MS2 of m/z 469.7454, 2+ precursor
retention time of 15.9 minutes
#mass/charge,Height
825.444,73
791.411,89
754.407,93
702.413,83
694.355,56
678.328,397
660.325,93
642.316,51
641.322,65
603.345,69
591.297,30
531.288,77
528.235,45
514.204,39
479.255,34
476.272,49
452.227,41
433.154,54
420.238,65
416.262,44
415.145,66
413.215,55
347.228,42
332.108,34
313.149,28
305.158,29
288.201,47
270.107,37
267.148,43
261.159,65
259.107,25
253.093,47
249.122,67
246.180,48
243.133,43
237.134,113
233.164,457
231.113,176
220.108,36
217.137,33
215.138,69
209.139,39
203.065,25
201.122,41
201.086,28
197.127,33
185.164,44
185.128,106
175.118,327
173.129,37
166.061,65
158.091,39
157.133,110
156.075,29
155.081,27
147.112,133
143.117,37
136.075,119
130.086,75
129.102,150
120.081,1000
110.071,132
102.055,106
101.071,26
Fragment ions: y1 = 147.112, y2 = 246.180, y3 = 347.228, y4 = 476.272, y5 = 591.297, y6 = 678.328, y7 = 791.411, b2 = 261.159, y1-H2O = 129.102, y1-NH3 = 130.086, a2 = 233.164, int LS-CO = 173.129, int LS = 201.122, int SD = 203.065, int SDE = 332.108, int SDET = 433.154, imm E = 102.055, imm F = 120.081
ID: FLSDETVK
Chance of being right: 99%
Modified residues: none; Formula: C42H67N9O15; Backbone bonds with an ion: 7 of 7; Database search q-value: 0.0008; Measured neutral mass: 937.476 Da; Order not fixed by the main ion series: none

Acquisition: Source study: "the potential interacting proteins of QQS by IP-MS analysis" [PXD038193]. Derived from Arabidopsis thaliana. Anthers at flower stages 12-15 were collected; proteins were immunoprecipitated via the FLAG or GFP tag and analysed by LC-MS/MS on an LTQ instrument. Conditions of this sample: material: anthers; time: flower stage 12-15; genotype: wild type; extract: anti-FLAG immunoprecipitation. Digestion enzyme: trypsin. Fragmentation: HCD; instrument: LTQ.